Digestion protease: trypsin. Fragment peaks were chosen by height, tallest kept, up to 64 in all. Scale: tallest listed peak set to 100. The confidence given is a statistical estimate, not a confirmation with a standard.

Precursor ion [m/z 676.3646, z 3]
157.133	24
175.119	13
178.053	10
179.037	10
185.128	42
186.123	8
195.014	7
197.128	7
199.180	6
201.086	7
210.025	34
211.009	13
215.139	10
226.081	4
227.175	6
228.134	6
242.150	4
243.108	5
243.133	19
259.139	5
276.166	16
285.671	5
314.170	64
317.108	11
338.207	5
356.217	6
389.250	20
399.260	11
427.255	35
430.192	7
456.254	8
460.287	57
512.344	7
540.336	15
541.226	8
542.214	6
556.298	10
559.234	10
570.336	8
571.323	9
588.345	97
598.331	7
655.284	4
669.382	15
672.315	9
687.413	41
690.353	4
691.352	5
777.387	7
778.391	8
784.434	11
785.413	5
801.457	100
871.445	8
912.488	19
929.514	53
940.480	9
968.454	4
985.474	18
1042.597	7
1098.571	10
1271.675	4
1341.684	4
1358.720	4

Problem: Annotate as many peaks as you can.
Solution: 175.12 = y1 +R, 276.17 = y2 +T, 389.25 = y3 +L, 460.29 = y4 +A, 588.35 = y5 +Q, 687.41 = y6 +V, 801.46 = y7 +N, 929.51 = y8 +Q, 1042.60 = y9 +L, 1271.68 = y11 +DN, 185.13 = b2 +LA, 314.17 = b3 +E, 427.26 = b4 +I, 540.34 = b5 +L, 669.38 = b6 +E, 871.45 = b8 +SD, 985.47 = b9 +N, 1098.57 = b10 +L, 259.14 = y2-NH3, 186.12 = y3-H2O++, 570.34 = y5-H2O, 571.32 = y5-NH3, 285.67 = y5-H2O++, 784.43 = y7-NH3, 912.49 = y8-NH3, 456.25 = y8-H2O++, 1341.68 = y12-NH3, 968.45 = b9-NH3, 157.13 = a2, 399.26 = a4, 512.34 = a5, 197.13 = internal LT-H2O, 199.18 = internal IL-CO, 201.09 = internal AE, 215.14 = internal LT, 227.18 = internal IL, 228.13 = internal NL, 242.15 = internal LQ, 243.11 = internal QN, 243.13 = internal EI, 317.11 = internal SDN, 338.21 = internal EIL-H2O, 356.22 = internal EIL, 430.19 = internal SDNL

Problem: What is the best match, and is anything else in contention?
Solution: LAEILESDNLQNVQALTR
Conf.: very high

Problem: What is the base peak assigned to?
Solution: m/z 801.457 is assigned as y7, that is, the last 7 residues (NVQALTR), charge 1+.

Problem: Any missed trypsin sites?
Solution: Missed sites: 0.